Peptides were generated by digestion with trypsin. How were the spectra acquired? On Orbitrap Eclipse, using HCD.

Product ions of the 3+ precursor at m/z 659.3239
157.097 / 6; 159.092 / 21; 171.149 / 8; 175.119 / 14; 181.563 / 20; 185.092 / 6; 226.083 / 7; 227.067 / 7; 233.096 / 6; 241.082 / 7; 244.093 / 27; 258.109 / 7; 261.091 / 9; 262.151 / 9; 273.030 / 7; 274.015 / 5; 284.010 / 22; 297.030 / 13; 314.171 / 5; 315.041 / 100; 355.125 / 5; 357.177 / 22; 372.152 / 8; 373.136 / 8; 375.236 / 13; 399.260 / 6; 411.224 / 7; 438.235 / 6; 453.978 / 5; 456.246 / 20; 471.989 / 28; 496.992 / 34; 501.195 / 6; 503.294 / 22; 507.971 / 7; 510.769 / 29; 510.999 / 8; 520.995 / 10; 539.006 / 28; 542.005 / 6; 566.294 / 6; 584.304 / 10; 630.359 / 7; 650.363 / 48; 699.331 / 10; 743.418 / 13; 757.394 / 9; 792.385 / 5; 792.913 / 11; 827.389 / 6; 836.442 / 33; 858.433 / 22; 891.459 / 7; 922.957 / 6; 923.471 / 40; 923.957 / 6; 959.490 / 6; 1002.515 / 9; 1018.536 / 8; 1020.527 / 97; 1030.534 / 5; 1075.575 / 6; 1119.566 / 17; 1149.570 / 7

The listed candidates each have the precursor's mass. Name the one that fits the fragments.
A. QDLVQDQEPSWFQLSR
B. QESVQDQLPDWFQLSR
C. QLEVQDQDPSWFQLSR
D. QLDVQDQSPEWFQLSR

Best fit: A
Matched b and y ions: 16 for A, 7 for B, 9 for C and 12 for D.

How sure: 0.99
Labelled peaks: 175.12 = y1, 262.15 = y2, 375.24 = y3, 503.29 = y4, 650.36 = y5, 836.44 = y6, 923.47 = y7, 1020.53 = y8, 510.77 = y8^2, 1149.57 = y9, 244.09 = b2, 357.18 = b3, 456.25 = b4, 584.30 = b5, 699.33 = b6, 827.39 = b7, 1002.52 = y8-H2O, 226.08 = b2-H2O, 227.07 = b2-NH3, 438.24 = b4-H2O, 566.29 = b5-H2O, 157.10 = int. PS-CO, 185.09 = int. PS, 258.11 = int. QE, 355.13 = int. DQE-H2O, 372.15 = int. QDQ, 373.14 = int. DQE, 501.20 = int. QDQE, 159.09 = immonium W